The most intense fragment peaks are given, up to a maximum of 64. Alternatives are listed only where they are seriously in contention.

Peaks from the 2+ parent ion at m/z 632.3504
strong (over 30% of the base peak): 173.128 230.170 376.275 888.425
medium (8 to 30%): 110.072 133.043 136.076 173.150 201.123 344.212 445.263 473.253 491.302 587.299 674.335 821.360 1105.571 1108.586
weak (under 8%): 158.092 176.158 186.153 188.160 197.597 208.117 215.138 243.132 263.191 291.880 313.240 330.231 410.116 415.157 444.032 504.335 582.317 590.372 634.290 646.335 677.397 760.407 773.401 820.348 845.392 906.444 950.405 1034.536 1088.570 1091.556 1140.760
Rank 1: [+229.1629]-NENSVDK[+229.1629]
Probability correct: 99%
Modifications: a TMT 6/10/11-plex tag on the N-terminus and a TMT 6/10/11-plex tag on K7 | Elemental formula: C47[13C]8H92N12[15N]2O19 | Calculated mass: 1262.6872 Da | Error: -0.8 ppm | Explained intensity: 53% | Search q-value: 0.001 | From protein: Acyl-CoA dehydrogenase family member 11 (ACAD11, Q709F0) | Peptide ends: one end was not made by the enzyme
Peak annotations: 230.170 -> cleaved tag, 344.212 -> b1, 376.275 -> y1, 445.263 -> a2, 473.253 -> b2, 491.302 -> y2, 587.299 -> b3, 590.372 -> y3, 646.335 -> a4, 674.335 -> b4, 677.397 -> y4, 773.401 -> b5, 888.425 -> b6

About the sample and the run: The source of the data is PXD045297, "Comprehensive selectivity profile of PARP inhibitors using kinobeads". Sample organism: Homo sapiens. Sample details: material: lysate mix of HEK293, K-562, HepG2 cells and placenta; method: kinobeads pull-down, TMT labelled. The peptides come from proteins digested with trypsin.